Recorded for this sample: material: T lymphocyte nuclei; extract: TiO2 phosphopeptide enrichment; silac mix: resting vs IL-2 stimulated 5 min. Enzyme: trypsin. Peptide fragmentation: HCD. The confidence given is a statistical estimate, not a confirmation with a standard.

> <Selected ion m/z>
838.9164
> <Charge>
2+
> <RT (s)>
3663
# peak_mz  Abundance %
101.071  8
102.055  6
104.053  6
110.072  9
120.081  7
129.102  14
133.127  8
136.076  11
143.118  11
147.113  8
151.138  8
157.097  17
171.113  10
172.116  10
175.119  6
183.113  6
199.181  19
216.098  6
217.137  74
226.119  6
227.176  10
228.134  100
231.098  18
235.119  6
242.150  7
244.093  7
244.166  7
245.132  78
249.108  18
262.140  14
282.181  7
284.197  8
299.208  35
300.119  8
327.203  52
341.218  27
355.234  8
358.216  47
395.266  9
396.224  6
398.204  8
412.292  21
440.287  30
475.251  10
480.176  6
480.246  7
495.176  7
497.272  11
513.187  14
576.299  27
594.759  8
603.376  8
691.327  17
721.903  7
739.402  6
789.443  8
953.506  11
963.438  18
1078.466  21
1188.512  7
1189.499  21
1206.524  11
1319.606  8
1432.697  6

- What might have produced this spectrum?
  MILIQDGSQN(deam)TNVDK (90%)

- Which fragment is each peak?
  immonium Q (101.071), immonium M (104.053), y_1-H2O (129.102), y_1 (147.113), a_2 (217.137), b_2 (245.132), y_2 (262.140), internal-LIQ (355.234), b_3 (358.216), y_4 (475.251), y_5 (576.299), y_11-H2O++ (594.759), y_6 (691.327), y_9 (963.438), y_10 (1078.466), y_11-H2O (1188.512), y_11-NH3 (1189.499), y_11 (1206.524), y_12 (1319.606), y_13 (1432.697)

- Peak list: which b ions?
  b2 and b3.

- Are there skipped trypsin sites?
  Count: 0.

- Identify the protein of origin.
  Far upstream element-binding protein 2 (KHSRP, Q92945), residues 267 to 281.

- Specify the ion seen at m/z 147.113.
  The ion at m/z 147.113 is y_1, corresponding to the last residue (K), charge 1+.